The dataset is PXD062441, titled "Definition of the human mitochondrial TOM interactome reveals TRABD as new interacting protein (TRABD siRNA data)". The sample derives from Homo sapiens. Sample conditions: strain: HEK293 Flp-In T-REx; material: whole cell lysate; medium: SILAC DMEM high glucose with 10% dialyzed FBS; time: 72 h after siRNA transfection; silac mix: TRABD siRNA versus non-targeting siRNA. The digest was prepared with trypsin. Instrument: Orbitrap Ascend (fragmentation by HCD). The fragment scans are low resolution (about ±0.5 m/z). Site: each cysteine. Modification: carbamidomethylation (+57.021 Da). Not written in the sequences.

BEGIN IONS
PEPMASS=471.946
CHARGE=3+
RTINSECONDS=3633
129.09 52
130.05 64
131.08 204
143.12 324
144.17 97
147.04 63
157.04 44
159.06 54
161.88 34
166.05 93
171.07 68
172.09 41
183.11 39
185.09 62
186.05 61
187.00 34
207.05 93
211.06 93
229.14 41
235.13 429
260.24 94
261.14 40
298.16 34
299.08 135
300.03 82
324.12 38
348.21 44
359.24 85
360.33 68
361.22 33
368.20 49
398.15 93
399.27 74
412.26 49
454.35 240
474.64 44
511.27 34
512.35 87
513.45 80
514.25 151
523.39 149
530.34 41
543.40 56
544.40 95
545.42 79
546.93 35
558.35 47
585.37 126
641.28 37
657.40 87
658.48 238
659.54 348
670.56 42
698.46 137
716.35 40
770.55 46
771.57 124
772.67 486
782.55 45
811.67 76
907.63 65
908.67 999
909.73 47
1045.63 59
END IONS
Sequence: SAIPHPLIMGVIR(+10.01) (firm, 99%)
Modified residues: a heavy SILAC label on R13
Formula: C58[13C]6H110N14[15N]4O15S
Share of listed intensity explained: 32%
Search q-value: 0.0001
Protein: COP9 signalosome complex subunit 2 (COPS2, P61201)
Protein positions: 226-238
Species: Homo sapiens
Neutral mass: 1412.816 Da
Interpreted peaks: 185.09 = y1, 298.16 = y2, 454.35 = y4, 585.37 = y5, 698.46 = y6, 811.67 = y7, 908.67 = y8, 1045.63 = y9, 523.39 = y9(2+), 159.06 = b2, 716.35 = b7, 131.08 = a2, 909.73 = y8 isotope